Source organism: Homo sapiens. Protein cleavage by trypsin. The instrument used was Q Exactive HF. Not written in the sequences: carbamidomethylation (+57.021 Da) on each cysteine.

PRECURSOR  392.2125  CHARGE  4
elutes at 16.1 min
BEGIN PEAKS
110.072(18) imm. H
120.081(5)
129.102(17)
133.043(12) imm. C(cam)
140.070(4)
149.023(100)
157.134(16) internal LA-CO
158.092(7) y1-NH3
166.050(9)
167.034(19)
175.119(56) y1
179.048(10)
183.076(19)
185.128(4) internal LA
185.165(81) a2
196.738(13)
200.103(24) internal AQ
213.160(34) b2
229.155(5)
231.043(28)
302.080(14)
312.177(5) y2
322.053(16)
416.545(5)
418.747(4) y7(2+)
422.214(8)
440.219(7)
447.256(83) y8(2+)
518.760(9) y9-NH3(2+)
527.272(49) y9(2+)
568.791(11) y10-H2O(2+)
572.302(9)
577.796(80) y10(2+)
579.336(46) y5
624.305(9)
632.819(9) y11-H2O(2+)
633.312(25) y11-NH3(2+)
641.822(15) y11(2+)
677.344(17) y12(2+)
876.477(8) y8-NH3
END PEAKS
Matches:
#1 VLAQTCGTRPGLHR, probability 99%
Modifications: only the fixed ones; Formula: C65H112N24O19S; Theoretical neutral mass: 1564.8256 Da; Precursor error: -3.0 ppm; Share of listed intensity explained: 67%; Cleavages seen: 9 of 13; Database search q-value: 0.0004; Protein: IgGFc-binding protein (FCGBP, Q9Y6R7); Species: Homo sapiens; Peptide ends: one end was not made by the enzyme; Residues whose order the peaks leave open: V1-L2, T8-R9, P10-L12